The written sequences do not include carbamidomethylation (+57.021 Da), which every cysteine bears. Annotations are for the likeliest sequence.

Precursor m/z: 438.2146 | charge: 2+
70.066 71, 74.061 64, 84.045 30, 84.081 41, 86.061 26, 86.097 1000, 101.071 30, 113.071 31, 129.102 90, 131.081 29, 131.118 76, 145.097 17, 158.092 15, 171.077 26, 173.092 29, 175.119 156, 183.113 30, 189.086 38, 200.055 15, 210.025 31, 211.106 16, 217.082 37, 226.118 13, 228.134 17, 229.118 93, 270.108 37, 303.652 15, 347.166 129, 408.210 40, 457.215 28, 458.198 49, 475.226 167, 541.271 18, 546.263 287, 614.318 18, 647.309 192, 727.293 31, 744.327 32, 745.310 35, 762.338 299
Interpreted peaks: 86.097 -> imm(L/I); 762.338 -> y_7; 546.263 -> y_5; 647.309 -> y_6; 475.226 -> y_4; 175.119 -> y_1; 347.166 -> y_3; 229.118 -> b_2; 74.061 -> imm(T); 458.198 -> y_4-17; 189.086 -> int(N[+0.9840]T-28); 217.082 -> int(N[+0.9840]T); 745.310 -> y_7-17; 744.327 -> y_7-18; 84.045 -> imm(Q-17); 101.071 -> imm(Q); 173.092 -> int(TA); 457.215 -> y_4-18; 145.097 -> int(TA-28); 211.106 -> b_2-18; 158.092 -> y_1-17
Likeliest peptide: LN[+0.9840]TAQGDR [confident, 99%]
Mods: deamidation on N2
Monoisotopic mass: 874.4145 Da
Backbone bonds with an ion: 6 of 7

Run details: The sample comes from Xenopus tropicalis. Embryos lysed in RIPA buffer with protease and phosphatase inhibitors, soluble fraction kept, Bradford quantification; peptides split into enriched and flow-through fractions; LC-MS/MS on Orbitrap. Sample conditions: material: whole embryo lysate, soluble fraction; genotype: mink1 crispant; treatment: Cas9 with mink1 sgRNA injection; time: stage 12. The instrument in this experiment was LTQ Orbitrap Elite.